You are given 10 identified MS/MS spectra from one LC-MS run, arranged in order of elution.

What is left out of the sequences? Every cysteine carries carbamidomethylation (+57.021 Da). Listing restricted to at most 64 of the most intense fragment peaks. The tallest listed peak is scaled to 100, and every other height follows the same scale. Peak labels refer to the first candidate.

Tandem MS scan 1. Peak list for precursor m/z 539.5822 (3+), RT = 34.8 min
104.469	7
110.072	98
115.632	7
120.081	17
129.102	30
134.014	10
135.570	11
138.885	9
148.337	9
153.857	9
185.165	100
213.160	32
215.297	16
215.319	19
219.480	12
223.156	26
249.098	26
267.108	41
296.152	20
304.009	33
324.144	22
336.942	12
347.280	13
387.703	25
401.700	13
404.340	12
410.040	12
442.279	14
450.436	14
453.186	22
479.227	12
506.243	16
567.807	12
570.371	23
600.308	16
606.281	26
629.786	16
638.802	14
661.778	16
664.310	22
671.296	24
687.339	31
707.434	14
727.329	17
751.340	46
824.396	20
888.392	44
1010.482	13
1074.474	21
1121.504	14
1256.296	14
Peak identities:
671.30: y5
213.16: b2
401.70: b6^2+
506.24: y4-64
664.31: y6-64
751.34: y7-64
1074.47: y9-64
185.17: a2
453.19: int EHW
110.07: imm(H)
Candidates, best first:
1) VLEHWHSGTM[Oxidation]TM[Oxidation]R | good
Calculated monoisotopic mass: 1615.7235 Da
Precursor error: +0.8 ppm
Bond coverage: 3 of 12
Protein match: Nitrate reductase (napA, A0AAI8QH72)
Stretches of unproven order: V1-L2, E3-H6, S7-G8, T9-R13

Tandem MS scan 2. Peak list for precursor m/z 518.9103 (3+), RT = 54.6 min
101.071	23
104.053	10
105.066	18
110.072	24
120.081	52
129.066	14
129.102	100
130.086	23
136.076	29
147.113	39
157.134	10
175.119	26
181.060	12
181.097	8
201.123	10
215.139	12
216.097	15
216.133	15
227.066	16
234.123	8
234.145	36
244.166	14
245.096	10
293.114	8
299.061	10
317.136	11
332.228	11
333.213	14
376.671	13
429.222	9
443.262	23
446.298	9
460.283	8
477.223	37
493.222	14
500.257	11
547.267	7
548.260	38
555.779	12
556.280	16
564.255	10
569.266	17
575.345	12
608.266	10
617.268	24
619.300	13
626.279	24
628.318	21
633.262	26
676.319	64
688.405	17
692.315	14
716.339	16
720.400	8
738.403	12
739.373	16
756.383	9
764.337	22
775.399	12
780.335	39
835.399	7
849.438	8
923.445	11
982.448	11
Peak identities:
175.12: y1
477.22: y4
548.26: y5
619.30: y6
676.32: y7
633.26: b5
317.14: b5^2+
780.34: b6
569.27: b5-64
716.34: b6-64
104.05: imm(M)
120.08: imm(F)
Candidates, best first:
1) VM[Oxidation]RDDFVGAAGMNR | firm
Calculated monoisotopic mass: 1553.7079 Da
Precursor error: +0.8 ppm
Bond coverage: 7 of 13
Protein match: Fumarate reductase iron-sulfur subunit (frdB, A0AAI8MPD6)
Stretches of unproven order: V1-D5, G11-N13
Likely co-fragmented peptide: SQKVPM[Oxidation]QYEIVSK/3 at m/z 518.27, with y1 147.11, b2 216.10, y2 234.15, y3 333.21, b4 443.26, y4 446.30, y6 738.40

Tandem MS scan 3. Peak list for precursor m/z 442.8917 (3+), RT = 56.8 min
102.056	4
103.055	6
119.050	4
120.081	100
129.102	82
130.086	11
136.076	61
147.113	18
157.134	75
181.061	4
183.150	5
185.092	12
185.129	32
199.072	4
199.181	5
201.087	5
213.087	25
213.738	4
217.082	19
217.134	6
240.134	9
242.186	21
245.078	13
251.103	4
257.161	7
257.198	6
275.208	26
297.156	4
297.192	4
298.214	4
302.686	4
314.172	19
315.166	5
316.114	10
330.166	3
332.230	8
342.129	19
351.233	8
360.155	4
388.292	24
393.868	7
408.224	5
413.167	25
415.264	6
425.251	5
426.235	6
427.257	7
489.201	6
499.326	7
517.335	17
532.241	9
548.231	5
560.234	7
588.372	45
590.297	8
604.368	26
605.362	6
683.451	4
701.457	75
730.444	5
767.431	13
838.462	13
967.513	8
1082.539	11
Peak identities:
147.11: y1
275.21: y2
388.29: y3
517.34: y4
604.37: y5
302.69: y5^2+
767.43: y6
838.46: y7
967.51: y8
1082.54: y9
590.30: y10^2+
393.87: y10^3+
360.16: b3
489.20: b4
560.23: b5
129.10: y1-18
130.09: y1-17
257.20: y2-18
499.33: y4-18
217.13: a2
532.24: a5
316.11: int DEA
330.17: int SEL
342.13: int PDE
413.17: int PDEA
102.06: imm(E)
120.08: imm(F)
136.08: imm(Y)
Candidates, best first:
1) FPDEAYSELKK | firm
Calculated monoisotopic mass: 1325.6503 Da
Precursor error: +2.2 ppm
Bond coverage: 10 of 10
Protein match: Acyl-CoA dehydrogenase (HCBAA847_0506, A0AAI8QGJ6)
Stretches of unproven order: none

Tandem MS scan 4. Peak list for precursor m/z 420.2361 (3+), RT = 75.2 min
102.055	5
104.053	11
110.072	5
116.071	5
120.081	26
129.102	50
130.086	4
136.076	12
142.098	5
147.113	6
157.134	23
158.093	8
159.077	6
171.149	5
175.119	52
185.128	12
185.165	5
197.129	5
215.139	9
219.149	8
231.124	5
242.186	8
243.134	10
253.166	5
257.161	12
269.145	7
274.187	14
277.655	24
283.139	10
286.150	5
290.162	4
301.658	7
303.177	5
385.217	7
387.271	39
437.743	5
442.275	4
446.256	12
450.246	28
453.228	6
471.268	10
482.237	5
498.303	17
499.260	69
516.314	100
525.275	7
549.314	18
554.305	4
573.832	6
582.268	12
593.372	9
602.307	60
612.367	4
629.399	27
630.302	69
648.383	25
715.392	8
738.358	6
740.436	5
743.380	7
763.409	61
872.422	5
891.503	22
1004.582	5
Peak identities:
175.12: y1
274.19: y2
387.27: y3
516.31: y4
629.40: y5
437.74: y7^2+
385.22: b3
499.26: b4
630.30: b5
743.38: b6
872.42: b7
158.09: y1-17
257.16: y2-17
498.30: y4-18
612.37: y5-17
253.17: b2-17
482.24: b4-17
471.27: a4
602.31: a5
715.39: a6
215.14: int LE-28
243.13: int LE
102.06: imm(E)
104.05: imm(M)
Candidates, best first:
1) IRDNMLELVR | firm
Calculated monoisotopic mass: 1257.6863 Da
Precursor error: +0.1 ppm
Bond coverage: 7 of 9
Protein match: Large ribosomal subunit protein uL1 (rplA, A0AAI8MNV4)
Stretches of unproven order: I1-D3
Likely co-fragmented peptide: IAALKDVVFQR/3 at m/z 420.59, with b2 185.13, y2 303.18, y3 450.25, y4 549.31, y5 648.38, y6 763.41, y7 891.50, y8 1004.58

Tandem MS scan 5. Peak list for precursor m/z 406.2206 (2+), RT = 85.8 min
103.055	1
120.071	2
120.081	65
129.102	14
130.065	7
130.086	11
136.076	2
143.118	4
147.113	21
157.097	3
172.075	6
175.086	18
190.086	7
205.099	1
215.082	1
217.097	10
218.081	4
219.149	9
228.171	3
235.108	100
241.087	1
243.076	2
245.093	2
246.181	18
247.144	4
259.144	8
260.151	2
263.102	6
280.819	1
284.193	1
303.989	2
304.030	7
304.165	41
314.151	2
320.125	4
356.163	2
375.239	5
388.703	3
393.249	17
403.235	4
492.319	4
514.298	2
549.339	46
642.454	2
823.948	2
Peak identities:
147.11: y1
246.18: y2
393.25: y3
492.32: y4
549.34: y5
263.10: b2
320.13: b3
129.10: y1-18
130.09: y1-17
228.17: y2-18
375.24: y3-18
245.09: b2-18
235.11: a2
157.10: int GV
205.10: int FG
219.15: int VF-28
247.14: int VF
304.17: int FGV
403.24: int GVFV
120.08: imm(F)
Candidates, best first:
1) DFGVFVK | firm
Calculated monoisotopic mass: 810.4276 Da
Precursor error: -1.2 ppm
Bond coverage: 5 of 6
Protein match: Ribosomal protein S1 (rpsA, A0AAI8MLW1)
Stretches of unproven order: D1-F2

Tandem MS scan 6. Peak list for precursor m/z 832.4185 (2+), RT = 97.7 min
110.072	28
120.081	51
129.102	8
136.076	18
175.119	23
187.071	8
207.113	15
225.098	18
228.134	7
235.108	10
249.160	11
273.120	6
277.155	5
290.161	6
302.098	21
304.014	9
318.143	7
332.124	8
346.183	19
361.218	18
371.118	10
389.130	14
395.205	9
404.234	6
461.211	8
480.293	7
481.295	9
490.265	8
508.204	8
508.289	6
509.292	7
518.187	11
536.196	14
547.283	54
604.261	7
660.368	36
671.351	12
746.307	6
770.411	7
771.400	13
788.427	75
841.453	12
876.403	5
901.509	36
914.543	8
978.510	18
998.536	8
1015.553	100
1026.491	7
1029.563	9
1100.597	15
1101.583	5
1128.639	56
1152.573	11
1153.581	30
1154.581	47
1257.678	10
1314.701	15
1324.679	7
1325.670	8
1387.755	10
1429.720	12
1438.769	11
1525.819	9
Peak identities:
175.12: y1
361.22: y3
490.27: y4
547.28: y5
660.37: y6
788.43: y7
901.51: y8
1015.55: y9
1128.64: y10
1257.68: y11
1314.70: y12
1429.72: y13
235.11: b2
536.20: b5
876.40: b8
770.41: y7-18
771.40: y7-17
998.54: y9-17
332.12: b3-18
518.19: b5-18
207.11: a2
508.20: a5
187.07: int GE
228.13: int IN
302.10: int DGE
389.13: int SDGE
120.08: imm(F)
Candidates, best first:
1) FSDGEINIQIGESVR | firm
Calculated monoisotopic mass: 1662.8213 Da
Precursor error: +0.7 ppm
Bond coverage: 12 of 14
Protein match: Ribose-phosphate pyrophosphokinase (prsA, A0AAI8MN56)
Stretches of unproven order: F1-S2, S13-V14

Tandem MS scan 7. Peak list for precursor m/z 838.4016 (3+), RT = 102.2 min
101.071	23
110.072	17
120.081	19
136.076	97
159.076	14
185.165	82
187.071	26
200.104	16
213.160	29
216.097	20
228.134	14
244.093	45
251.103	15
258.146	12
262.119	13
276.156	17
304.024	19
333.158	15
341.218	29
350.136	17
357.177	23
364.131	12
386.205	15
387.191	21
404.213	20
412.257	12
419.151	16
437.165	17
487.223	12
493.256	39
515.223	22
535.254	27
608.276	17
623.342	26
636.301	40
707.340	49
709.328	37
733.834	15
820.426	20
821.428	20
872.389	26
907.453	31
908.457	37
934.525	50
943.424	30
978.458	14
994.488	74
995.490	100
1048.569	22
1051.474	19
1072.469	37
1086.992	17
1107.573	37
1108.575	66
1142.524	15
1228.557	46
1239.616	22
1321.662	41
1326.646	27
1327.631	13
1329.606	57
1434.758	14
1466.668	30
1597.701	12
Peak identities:
493.26: y4
608.28: y5
709.33: y6
872.39: y7
943.42: y8
1072.47: y9
1228.56: y11
1329.61: y12
1466.67: y13
733.83: y13^2+
1597.70: y14
1051.47: y19^2+
1086.99: y20^2+
213.16: b2
341.22: b3
412.26: b4
185.17: a2
258.15: int TGV
333.16: int AFN
357.18: int GVEA
101.07: imm(Q)
110.07: imm(H)
120.08: imm(F)
136.08: imm(Y)
Candidates, best first:
1) LVQAFNAATMHTGVEAYTDNFGR | firm
Calculated monoisotopic mass: 2512.1805 Da
Precursor error: +1.0 ppm
Bond coverage: 13 of 22
Protein match: Flagellin (flaA_1, A0AAI8MLL7)
Stretches of unproven order: L1-V2, F5-T9, G13-V14, N20-R23
Likely co-fragmented peptide: GEYSMLSSIATMQEK/2 at m/z 837.89, with b2 187.07, y2 276.16, b3 350.14, y3 404.21, b4 437.17, y4 535.25, y5 636.30, y6 707.34, y7 820.43, y8 907.45, y9 994.49, y10 1107.57

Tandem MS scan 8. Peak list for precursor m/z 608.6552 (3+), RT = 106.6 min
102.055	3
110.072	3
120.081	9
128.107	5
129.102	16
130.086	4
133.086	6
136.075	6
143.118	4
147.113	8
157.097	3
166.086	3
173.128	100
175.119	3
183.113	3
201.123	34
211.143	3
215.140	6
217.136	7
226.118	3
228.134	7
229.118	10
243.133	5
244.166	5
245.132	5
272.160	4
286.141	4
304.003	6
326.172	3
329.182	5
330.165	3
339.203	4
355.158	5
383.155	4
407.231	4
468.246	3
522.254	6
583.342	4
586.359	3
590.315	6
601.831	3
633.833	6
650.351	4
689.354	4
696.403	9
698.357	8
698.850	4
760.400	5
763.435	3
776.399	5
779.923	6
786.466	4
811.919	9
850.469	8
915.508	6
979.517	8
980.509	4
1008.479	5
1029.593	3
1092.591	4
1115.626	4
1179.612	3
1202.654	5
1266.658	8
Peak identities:
147.11: y1
407.23: y3
522.25: y4
650.35: y5
763.44: y6
850.47: y7
979.52: y8
1092.59: y9
1179.61: y10
590.32: y10^2+
1266.66: y11
633.83: y11^2+
698.36: y12^2+
776.40: y14^2+
811.92: y15^2+
201.12: b2
272.16: b3
329.18: b4
129.10: y1-18
130.09: y1-17
786.47: y7-64
915.51: y8-64
1115.63: y10-64
1202.65: y11-64
601.83: y11-64^2+
689.35: y12-18^2+
779.92: y15-64^2+
183.11: b2-18
173.13: a2
244.17: a3
157.10: int GV
215.14: int LE-28
228.13: int AGV
229.12: int VE
243.13: int LE
286.14: int GVE
330.17: int SLE
102.06: imm(E)
Candidates, best first:
1) SIAGVESSLESLKDM[Oxidation]IK selected as M+1 | good
Calculated monoisotopic mass: 1821.9394 Da
Bond coverage: 14 of 16
Stretches of unproven order: S1-I2, M15-I16

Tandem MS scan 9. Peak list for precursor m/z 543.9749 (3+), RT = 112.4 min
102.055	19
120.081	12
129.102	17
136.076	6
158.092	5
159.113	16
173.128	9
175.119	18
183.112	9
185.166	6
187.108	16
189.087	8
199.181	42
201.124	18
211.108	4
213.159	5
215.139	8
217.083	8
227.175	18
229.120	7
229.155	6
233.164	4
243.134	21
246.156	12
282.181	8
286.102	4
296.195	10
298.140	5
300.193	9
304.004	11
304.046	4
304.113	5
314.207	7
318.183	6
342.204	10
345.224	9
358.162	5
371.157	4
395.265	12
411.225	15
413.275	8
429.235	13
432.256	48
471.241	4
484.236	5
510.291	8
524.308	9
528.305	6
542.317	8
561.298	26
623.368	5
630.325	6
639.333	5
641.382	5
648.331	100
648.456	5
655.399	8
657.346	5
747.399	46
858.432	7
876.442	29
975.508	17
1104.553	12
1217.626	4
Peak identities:
175.12: y1
246.16: y2
345.22: y3
432.26: y4
561.30: y5
648.33: y6
747.40: y7
876.44: y8
975.51: y9
1104.55: y10
1217.63: y11
227.18: b2
314.21: b3
413.28: b4
655.40: b6
158.09: y1-17
630.33: y6-18
858.43: y8-18
296.20: b3-18
395.27: b4-18
199.18: a2
159.11: int SV-28
173.13: int IS-28
183.11: int IS-18
185.17: int VI-28
187.11: int SV
189.09: int SE-28
201.12: int IS
211.11: int EV-18
213.16: int VI
215.14: int IE-28
217.08: int SE
229.12: int EV
243.13: int IE
282.18: int ISV-18
286.10: int SES-18
300.19: int ISV
304.11: int SES
342.20: int VIE
358.16: int EVE
429.24: int SVIE
471.24: int IEVE
102.06: imm(E)
Candidates, best first:
1) LISVIEVEVSESVAR | firm
Calculated monoisotopic mass: 1628.8985 Da
Precursor error: +2.7 ppm
Bond coverage: 13 of 14
Protein match: Adenylate kinase (adk, A0AAI8MM36)
Stretches of unproven order: none

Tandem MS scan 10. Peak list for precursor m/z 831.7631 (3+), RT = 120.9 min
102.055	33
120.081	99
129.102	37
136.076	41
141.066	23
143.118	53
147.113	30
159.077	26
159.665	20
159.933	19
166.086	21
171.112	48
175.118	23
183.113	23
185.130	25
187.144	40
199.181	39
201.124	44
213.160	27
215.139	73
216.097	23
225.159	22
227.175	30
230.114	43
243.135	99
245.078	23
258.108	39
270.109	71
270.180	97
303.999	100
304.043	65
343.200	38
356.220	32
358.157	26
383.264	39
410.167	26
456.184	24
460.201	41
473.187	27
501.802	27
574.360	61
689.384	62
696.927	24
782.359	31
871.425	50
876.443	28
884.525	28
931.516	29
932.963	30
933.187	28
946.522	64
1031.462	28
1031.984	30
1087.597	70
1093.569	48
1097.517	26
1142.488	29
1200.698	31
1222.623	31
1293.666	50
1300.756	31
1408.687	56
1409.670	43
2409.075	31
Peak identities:
147.11: y1
574.36: y5
689.38: y6
946.52: y9
1093.57: y10
1222.62: y11
1293.67: y12
1408.69: y13
159.08: b2
129.10: y1-18
141.07: b2-18
270.11: b3-18
230.11: int SAA
343.20: int LSAA
102.06: imm(E)
120.08: imm(F)
Candidates, best first:
1) ASELSAALSAAIDAEFGSLDGLKEK | good
Calculated monoisotopic mass: 2492.2646 Da
Precursor error: +1.1 ppm
Bond coverage: 9 of 24
Protein match: Superoxide dismutase (sodF, A0AAI8MN44)
Stretches of unproven order: A1-S2, E3-I12, G17-L19, G21-E24

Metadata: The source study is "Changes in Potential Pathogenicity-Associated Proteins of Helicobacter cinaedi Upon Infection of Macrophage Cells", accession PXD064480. Sample: Helicobacter cinaedi CCUG 18818 = ATCC BAA-847. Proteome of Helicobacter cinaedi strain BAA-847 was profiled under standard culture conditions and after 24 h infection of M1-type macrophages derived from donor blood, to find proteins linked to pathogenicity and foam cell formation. Bacterial cells lysed in SDS/urea, reduced with DTT, alkylated with iodoacetamide, trypsin digested, StageTip desalted; nanoLC on 50 cm C18 column, Q Exactive HF-X DDA top-15 HCD; Mascot and X! Tandem search. Conditions of this sample: strain: ATCC BAA-847. Digestion enzyme: trypsin.